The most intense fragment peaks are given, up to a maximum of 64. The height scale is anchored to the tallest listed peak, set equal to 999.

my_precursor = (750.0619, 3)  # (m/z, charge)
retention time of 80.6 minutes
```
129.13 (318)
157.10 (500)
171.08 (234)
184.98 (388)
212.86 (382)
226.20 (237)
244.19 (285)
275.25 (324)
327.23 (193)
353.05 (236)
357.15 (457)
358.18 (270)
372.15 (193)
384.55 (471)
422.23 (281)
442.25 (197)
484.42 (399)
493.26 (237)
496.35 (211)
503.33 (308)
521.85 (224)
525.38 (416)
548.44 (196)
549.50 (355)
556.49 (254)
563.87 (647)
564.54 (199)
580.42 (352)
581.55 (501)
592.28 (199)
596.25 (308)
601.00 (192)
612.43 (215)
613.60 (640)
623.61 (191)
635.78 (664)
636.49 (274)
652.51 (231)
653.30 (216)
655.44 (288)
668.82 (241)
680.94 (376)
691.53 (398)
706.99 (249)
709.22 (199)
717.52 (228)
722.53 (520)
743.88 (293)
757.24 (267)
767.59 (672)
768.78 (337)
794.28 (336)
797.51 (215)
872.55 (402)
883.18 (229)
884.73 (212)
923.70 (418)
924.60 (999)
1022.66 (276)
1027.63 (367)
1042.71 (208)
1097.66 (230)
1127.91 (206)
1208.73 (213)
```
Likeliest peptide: ALLEEVGTEPLATTTSAAAFAGK [very strong, 99%]
Mods: none
Molecular formula: C99H162N24O35
Theoretical neutral mass: 2247.1634 Da
Precursor mass error: +0.2 ppm
Cleavages seen: 9 of 22
Assigned peaks: y1-H2O+ at 129.13, a2+ at 157.10, y3+ at 275.25, y4+ at 422.23, y5+ at 493.26, b5+ at 556.49, y6+ at 564.54, b12++ at 612.43, b6+ at 655.44, y8+ at 722.53, y17++ at 797.51, y10+ at 924.60, b22-H2O++ at 1042.71

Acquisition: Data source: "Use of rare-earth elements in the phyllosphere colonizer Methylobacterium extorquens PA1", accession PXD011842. Sample species: Methylorubrum extorquens PA1. enzyme=trypsin. Spectra were acquired by HCD fragmentation; the instrument was Orbitrap Fusion. Expect fragment mass errors of up to 0.5 m/z.